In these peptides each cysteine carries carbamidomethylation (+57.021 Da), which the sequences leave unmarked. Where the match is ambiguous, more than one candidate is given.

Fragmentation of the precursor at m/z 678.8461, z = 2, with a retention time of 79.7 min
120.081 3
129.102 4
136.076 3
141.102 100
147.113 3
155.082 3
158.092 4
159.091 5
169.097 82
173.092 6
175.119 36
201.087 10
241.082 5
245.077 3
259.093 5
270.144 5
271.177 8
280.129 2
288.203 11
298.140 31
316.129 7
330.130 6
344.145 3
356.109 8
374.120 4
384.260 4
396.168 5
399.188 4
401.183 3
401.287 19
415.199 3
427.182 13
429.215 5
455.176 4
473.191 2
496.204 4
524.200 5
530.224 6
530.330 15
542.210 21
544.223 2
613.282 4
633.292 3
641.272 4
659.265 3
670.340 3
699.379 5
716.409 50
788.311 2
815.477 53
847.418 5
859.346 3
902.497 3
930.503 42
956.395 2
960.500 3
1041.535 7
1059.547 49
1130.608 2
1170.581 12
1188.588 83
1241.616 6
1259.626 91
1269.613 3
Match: PAEEDVWEILR (secure, 99%)
Modified residues: none | Chemical formula: C61H93N15O20 | Monoisotopic mass: 1355.6721 Da | Precursor error: +4.1 ppm | Intensity explained: 93% | Backbone bonds with an ion: 10 of 10 | Observed mass: 1355.678 Da | Residues the ladder does not order: none
Identified fragments:
141.102	a2
158.092	y1-NH3
159.091	W immonium
169.097	b2
173.092	internal AE-CO
175.119	y1
201.087	internal AE
241.082	internal EE-H2O
245.077	internal ED
259.093	internal EE
270.144	a3
271.177	y2-NH3
280.129	b3-H2O
288.203	y2
298.140	b3
316.129	internal WE
330.130	internal AEE
344.145	internal EDV
356.109	internal EED-H2O
374.120	internal EED
384.260	y3-NH3
399.188	a4
401.183	internal DVW
401.287	y3
415.199	internal VWE
427.182	b4
429.215	internal WEI
473.191	internal EEDV
524.200	b5-H2O
530.224	internal EDVW
530.330	y4
542.210	b5
613.282	a6
641.272	b6
699.379	y5-NH3
716.409	y5
815.477	y6
930.503	y7
956.395	b8
1041.535	y8-H2O
1059.547	y8
1170.581	y9-H2O
1188.588	y9
1241.616	y10-H2O
1259.626	y10

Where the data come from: Sample organism: Homo sapiens. Conditions of this sample: clinical group: histologically normal; time: adult; material: heart; extract: basic reversed-phase peptide fractionation; method: basic reversed-phase fractionation, LTQ Orbitrap Elite; fraction: 04. Acquired with HCD fragmentation.